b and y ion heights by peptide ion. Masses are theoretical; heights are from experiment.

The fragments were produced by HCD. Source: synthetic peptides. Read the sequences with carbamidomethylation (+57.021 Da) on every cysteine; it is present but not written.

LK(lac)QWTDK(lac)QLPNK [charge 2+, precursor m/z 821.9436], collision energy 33
mass:147.113 intensity:15 ion:y1
mass:261.156 intensity:17 ion:y2
mass:314.207 intensity:73 ion:b2
mass:358.208 intensity:100 ion:y3
mass:442.266 intensity:32 ion:b3
mass:471.293 intensity:24 ion:y4
mass:599.351 intensity:12 ion:y5
mass:628.345 intensity:5 ion:b4
mass:799.467 intensity:17 ion:y6
mass:844.420 intensity:12 ion:b6
mass:914.494 intensity:17 ion:y7
mass:1015.542 intensity:29 ion:y8
mass:1172.595 intensity:5 ion:b8
mass:1201.621 intensity:47 ion:y9
mass:1329.680 intensity:25 ion:y10

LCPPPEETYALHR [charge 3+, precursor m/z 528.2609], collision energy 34
mass:175.119 intensity:38 ion:y1
mass:274.122 intensity:22 ion:b2
mass:312.178 intensity:7 ion:y2
mass:425.262 intensity:7 ion:y3
mass:468.228 intensity:3 ion:b4
mass:496.299 intensity:17 ion:y4
mass:509.751 intensity:3 ion:y8 2+
mass:558.278 intensity:26 ion:y9 2+
mass:606.804 intensity:100 ion:y10 2+
mass:655.330 intensity:27 ion:y11 2+
mass:659.362 intensity:11 ion:y5
mass:760.410 intensity:9 ion:y6
mass:889.453 intensity:10 ion:y7
mass:1018.495 intensity:8 ion:y8
mass:1115.548 intensity:39 ion:y9
mass:1212.601 intensity:8 ion:y10

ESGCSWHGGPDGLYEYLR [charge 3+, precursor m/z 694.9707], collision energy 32
mass:175.119 intensity:48 ion:y1
mass:217.082 intensity:26 ion:b2
mass:274.103 intensity:3 ion:b3
mass:288.203 intensity:13 ion:y2
mass:372.190 intensity:23 ion:y5 2+
mass:451.167 intensity:2 ion:b8 2+
mass:451.266 intensity:39 ion:y3
mass:563.282 intensity:7 ion:y9 2+
mass:580.309 intensity:65 ion:y4
mass:688.833 intensity:27 ion:y12 2+
mass:743.372 intensity:100 ion:y5
mass:781.873 intensity:6 ion:y13 2+
mass:816.823 intensity:2 ion:b15 2+
mass:825.389 intensity:34 ion:y14 2+
mass:844.304 intensity:1 ion:b7
mass:901.326 intensity:2 ion:b8
mass:913.478 intensity:29 ion:y7
mass:933.915 intensity:7 ion:y16 2+
mass:977.431 intensity:3 ion:y17 2+
mass:1028.505 intensity:20 ion:y8
mass:1125.557 intensity:22 ion:y9
mass:1182.579 intensity:10 ion:y10
mass:1227.448 intensity:4 ion:b12
mass:1239.600 intensity:18 ion:y11

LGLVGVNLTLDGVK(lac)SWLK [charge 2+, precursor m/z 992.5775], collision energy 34
mass:147.113 intensity:24 ion:y1
mass:171.113 intensity:26 ion:b2
mass:260.197 intensity:22 ion:y2
mass:284.197 intensity:85 ion:b3
mass:383.265 intensity:10 ion:b4
mass:440.287 intensity:33 ion:b5
mass:446.276 intensity:25 ion:y3
mass:533.308 intensity:48 ion:y4
mass:539.355 intensity:7 ion:b6
mass:653.398 intensity:11 ion:b7
mass:733.424 intensity:54 ion:y5
mass:766.482 intensity:4 ion:b8
mass:832.493 intensity:8 ion:y6
mass:889.514 intensity:78 ion:y7
mass:1004.541 intensity:57 ion:y8
mass:1117.625 intensity:51 ion:y9
mass:1218.673 intensity:100 ion:y10
mass:1331.757 intensity:44 ion:y11
mass:1445.800 intensity:68 ion:y12
mass:1544.868 intensity:13 ion:y13
mass:1601.890 intensity:58 ion:y14

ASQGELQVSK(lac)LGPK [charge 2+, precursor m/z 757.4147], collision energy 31
mass:147.113 intensity:29 ion:y1
mass:244.166 intensity:27 ion:y2
mass:287.135 intensity:17 ion:b3
mass:301.187 intensity:66 ion:y3
mass:344.156 intensity:27 ion:b4
mass:414.271 intensity:35 ion:y4
mass:464.777 intensity:1 ion:y8 2+
mass:473.199 intensity:23 ion:b5
mass:521.319 intensity:3 ion:y9 2+
mass:586.283 intensity:5 ion:b6
mass:614.387 intensity:18 ion:y5
mass:684.362 intensity:3 ion:b13 2+
mass:701.419 intensity:100 ion:y6
mass:721.896 intensity:1 ion:y13 2+
mass:800.488 intensity:94 ion:y7
mass:813.410 intensity:7 ion:b8
mass:900.442 intensity:6 ion:b9
mass:928.546 intensity:89 ion:y8
mass:1041.630 intensity:77 ion:y9
mass:1100.558 intensity:4 ion:b10
mass:1170.673 intensity:19 ion:y10
mass:1213.642 intensity:2 ion:b11
mass:1227.694 intensity:65 ion:y11
mass:1355.753 intensity:3 ion:y12

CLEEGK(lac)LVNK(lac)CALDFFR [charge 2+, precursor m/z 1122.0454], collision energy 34
mass:175.119 intensity:48 ion:y1
mass:322.187 intensity:14 ion:y2
mass:469.256 intensity:100 ion:y3
mass:584.283 intensity:34 ion:y4
mass:589.229 intensity:19 ion:b5
mass:697.367 intensity:24 ion:y5
mass:768.404 intensity:28 ion:y6
mass:1711.884 intensity:11 ion:y13

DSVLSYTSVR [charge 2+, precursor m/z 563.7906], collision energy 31
mass:175.119 intensity:20 ion:y1
mass:203.066 intensity:20 ion:b2
mass:274.187 intensity:2 ion:y2
mass:302.135 intensity:30 ion:b3
mass:356.685 intensity:1 ion:y6 2+
mass:361.219 intensity:6 ion:y3
mass:413.227 intensity:2 ion:y7 2+
mass:415.219 intensity:4 ion:b4
mass:462.267 intensity:18 ion:y4
mass:462.761 intensity:1 ion:y8 2+
mass:502.251 intensity:4 ion:b5
mass:506.277 intensity:1 ion:y9 2+
mass:625.330 intensity:33 ion:y5
mass:712.362 intensity:100 ion:y6
mass:766.362 intensity:1 ion:b7
mass:825.446 intensity:71 ion:y7
mass:853.394 intensity:1 ion:b8
mass:924.515 intensity:8 ion:y8

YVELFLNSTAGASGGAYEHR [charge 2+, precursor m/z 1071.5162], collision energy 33
mass:175.119 intensity:28 ion:y1
mass:263.139 intensity:74 ion:b2
mass:312.178 intensity:54 ion:y2
mass:392.182 intensity:100 ion:b3
mass:441.220 intensity:10 ion:y3
mass:505.266 intensity:37 ion:b4
mass:604.284 intensity:9 ion:y4
mass:652.334 intensity:17 ion:b5
mass:675.321 intensity:7 ion:y5
mass:689.311 intensity:3 ion:y14 2+
mass:732.342 intensity:11 ion:y6
mass:745.853 intensity:3 ion:y15 2+
mass:765.418 intensity:9 ion:b6
mass:789.364 intensity:25 ion:y7
mass:875.929 intensity:3 ion:y17 2+
mass:876.396 intensity:44 ion:y8
mass:940.450 intensity:2 ion:y18 2+
mass:947.433 intensity:21 ion:y9
mass:966.493 intensity:3 ion:b8
mass:1004.454 intensity:79 ion:y10
mass:1075.492 intensity:66 ion:y11
mass:1176.539 intensity:51 ion:y12
mass:1263.571 intensity:67 ion:y13
mass:1377.614 intensity:99 ion:y14
mass:1490.698 intensity:70 ion:y15
mass:1637.767 intensity:32 ion:y16
mass:1750.851 intensity:5 ion:y17
mass:1879.893 intensity:3 ion:y18

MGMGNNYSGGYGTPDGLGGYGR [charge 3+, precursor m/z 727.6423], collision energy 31
mass:175.119 intensity:28 ion:y1
mass:189.069 intensity:13 ion:b2
mass:311.669 intensity:1 ion:y6 2+
mass:320.110 intensity:2 ion:b3
mass:340.180 intensity:1 ion:y7 2+
mass:395.204 intensity:10 ion:y3
mass:446.220 intensity:64 ion:y9 2+
mass:452.225 intensity:20 ion:y4
mass:491.174 intensity:3 ion:b5
mass:496.743 intensity:4 ion:y10 2+
mass:509.247 intensity:97 ion:y5
mass:605.217 intensity:9 ion:b6
mass:622.331 intensity:16 ion:y6
mass:635.297 intensity:9 ion:y13 2+
mass:679.352 intensity:70 ion:y7
mass:768.280 intensity:9 ion:b7
mass:794.379 intensity:44 ion:y8
mass:855.312 intensity:2 ion:b8
mass:891.432 intensity:100 ion:y9
mass:912.334 intensity:1 ion:b9
mass:969.355 intensity:7 ion:b10
mass:992.480 intensity:3 ion:y10
mass:1049.501 intensity:21 ion:y11
mass:1189.440 intensity:4 ion:b12
mass:1212.564 intensity:2 ion:y12
mass:1269.586 intensity:6 ion:y13
mass:1290.488 intensity:3 ion:b13

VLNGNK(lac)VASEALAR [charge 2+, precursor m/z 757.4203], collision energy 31
mass:175.119 intensity:28 ion:y1
mass:213.160 intensity:14 ion:b2
mass:246.156 intensity:6 ion:y2
mass:327.203 intensity:3 ion:b3
mass:359.198 intensity:1 ion:y7 2+
mass:359.240 intensity:10 ion:y3
mass:430.277 intensity:11 ion:y4
mass:508.790 intensity:1 ion:y9 2+
mass:559.320 intensity:1 ion:y5
mass:565.812 intensity:3 ion:y10 2+
mass:594.323 intensity:4 ion:y11 2+
mass:646.352 intensity:28 ion:y6
mass:651.344 intensity:15 ion:y12 2+
mass:717.389 intensity:100 ion:y7
mass:816.457 intensity:85 ion:y8
mass:1016.573 intensity:10 ion:y9
mass:1130.616 intensity:12 ion:y10
mass:1187.638 intensity:4 ion:y11
mass:1301.681 intensity:3 ion:y12